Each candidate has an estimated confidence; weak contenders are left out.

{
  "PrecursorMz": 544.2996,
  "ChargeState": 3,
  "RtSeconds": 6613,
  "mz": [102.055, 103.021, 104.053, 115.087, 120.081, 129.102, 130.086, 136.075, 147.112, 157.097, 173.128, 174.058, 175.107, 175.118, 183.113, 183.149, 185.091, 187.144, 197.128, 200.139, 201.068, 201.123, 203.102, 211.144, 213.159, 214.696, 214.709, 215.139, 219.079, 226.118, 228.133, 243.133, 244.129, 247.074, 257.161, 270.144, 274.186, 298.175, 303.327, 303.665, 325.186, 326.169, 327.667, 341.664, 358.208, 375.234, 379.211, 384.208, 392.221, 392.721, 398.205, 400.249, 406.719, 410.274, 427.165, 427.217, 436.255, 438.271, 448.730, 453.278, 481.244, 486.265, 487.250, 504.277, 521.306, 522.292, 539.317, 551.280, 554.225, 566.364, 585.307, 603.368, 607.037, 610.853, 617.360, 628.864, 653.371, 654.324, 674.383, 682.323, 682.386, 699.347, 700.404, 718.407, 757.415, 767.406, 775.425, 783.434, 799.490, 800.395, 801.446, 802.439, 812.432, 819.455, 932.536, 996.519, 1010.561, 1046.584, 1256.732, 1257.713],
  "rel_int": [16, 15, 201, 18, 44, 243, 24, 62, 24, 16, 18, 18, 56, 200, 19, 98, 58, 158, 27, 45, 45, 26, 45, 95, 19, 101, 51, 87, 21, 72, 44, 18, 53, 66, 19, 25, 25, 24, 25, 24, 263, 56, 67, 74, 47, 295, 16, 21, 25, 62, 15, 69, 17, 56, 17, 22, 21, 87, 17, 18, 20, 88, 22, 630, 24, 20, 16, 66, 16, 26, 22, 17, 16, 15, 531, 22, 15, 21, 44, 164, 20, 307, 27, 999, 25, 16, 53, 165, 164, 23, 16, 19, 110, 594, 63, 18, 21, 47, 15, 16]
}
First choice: MDKPLNITTIETVR
Estimated confidence: 99%
PTMs: none; Chemical formula: C70H123N19O23S; Monoisotopic mass: 1629.8760 Da; Precursor error: +0.6 ppm; Bond coverage: 11 of 13; Neutral mass: 1629.877 Da
Annotated peaks: imm E = 102.055, imm M = 104.053, internal-TV-CO = 173.128, internal-TT-CO = 175.107, y1 = 175.118, internal-TV-H2O = 183.113, internal-PL-CO = 183.149, internal-TT-H2O = 185.091, internal-IT-CO = 187.144, internal-IT-H2O = 197.128, internal-LN-CO = 200.139, internal-TV = 201.123, internal-TT = 203.102, internal-PL = 211.144, internal-IT = 215.139, a2 = 219.079, internal-LN = 228.133, internal-IE = 243.133, y4-NH3++ = 244.129, b2 = 247.074, y2-NH3 = 257.161, y2 = 274.186, internal-PLN = 325.186, b6-NH3++ = 341.664, y3-NH3 = 358.208, y3 = 375.234, b7-NH3++ = 398.205, b7++ = 406.719, internal-PLNI = 438.271, b8-NH3++ = 448.730, internal-KPLN = 453.278, y4-H2O = 486.265, y4-NH3 = 487.250, y4 = 504.277, internal-PLNIT = 539.317, b5 = 585.307, y5 = 617.360, y11++ = 628.864, b6-NH3 = 682.323, b6 = 699.347, y6 = 718.407, y7-H2O = 801.446, b7 = 812.432, y7 = 819.455, y8 = 932.536, b9-H2O = 996.519, y9 = 1046.584

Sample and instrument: Metaproteogenomic study of filamentous chemosynthetic microbial biofilms at a shallow-water CO2/H2S gas vent, comparing a young biofilm (grown 4 days on glass slides) with an established filament community on rocks. One sample of each stage was analysed by label-free metaproteomics, with metagenomes used for protein identification. Sample conditions: organism: microbial mat metagenome (Epsilon- and Gammaproteobacteria); material: filamentous microbial biofilm; setting: shallow-water marine gas vent, about 3 m depth; extract: total protein, Laemmli buffer and urea, in-gel trypsin digest; method: label-free nanoLC-MS/MS, C18, Q Exactive HF, data-dependent acquisition. The enzyme used for digestion was trypsin.